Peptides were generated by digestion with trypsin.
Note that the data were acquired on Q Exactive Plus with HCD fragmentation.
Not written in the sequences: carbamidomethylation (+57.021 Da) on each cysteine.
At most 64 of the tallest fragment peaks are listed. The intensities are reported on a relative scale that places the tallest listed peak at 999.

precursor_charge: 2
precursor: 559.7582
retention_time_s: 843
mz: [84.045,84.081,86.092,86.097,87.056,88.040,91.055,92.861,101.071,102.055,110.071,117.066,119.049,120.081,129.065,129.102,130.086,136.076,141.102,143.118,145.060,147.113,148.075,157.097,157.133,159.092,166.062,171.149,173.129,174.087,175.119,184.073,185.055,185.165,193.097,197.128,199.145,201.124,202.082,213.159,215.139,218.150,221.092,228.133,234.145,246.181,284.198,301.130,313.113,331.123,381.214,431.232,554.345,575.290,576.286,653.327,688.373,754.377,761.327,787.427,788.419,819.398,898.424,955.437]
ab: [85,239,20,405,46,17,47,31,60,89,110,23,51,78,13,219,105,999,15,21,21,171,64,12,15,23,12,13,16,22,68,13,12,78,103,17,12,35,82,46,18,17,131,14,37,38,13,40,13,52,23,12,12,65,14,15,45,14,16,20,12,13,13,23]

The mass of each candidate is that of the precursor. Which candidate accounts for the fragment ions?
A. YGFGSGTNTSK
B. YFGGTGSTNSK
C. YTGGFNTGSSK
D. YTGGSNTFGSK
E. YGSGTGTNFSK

E
Ion types: b and y; matched: 5 for A, 3 for B, 3 for C, 4 for D and 8 for E.

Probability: 99%
Matched peaks:
- 147.113: y_1
- 234.145: y_2
- 381.214: y_3
- 653.327: y_6
- 754.377: y_7
- 898.424: y_9
- 955.437: y_10
- 221.092: b_2
- 129.102: y_1-H2O
- 130.086: y_1-NH3
- 193.097: a_2
- 117.066: internal-GS-CO
- 145.060: internal-GS
- 184.073: internal-GSG-H2O
- 202.082: internal-GSG
- 84.081: K-NH3 immonium
- 87.056: N immonium
- 120.081: F immonium
- 136.076: Y immonium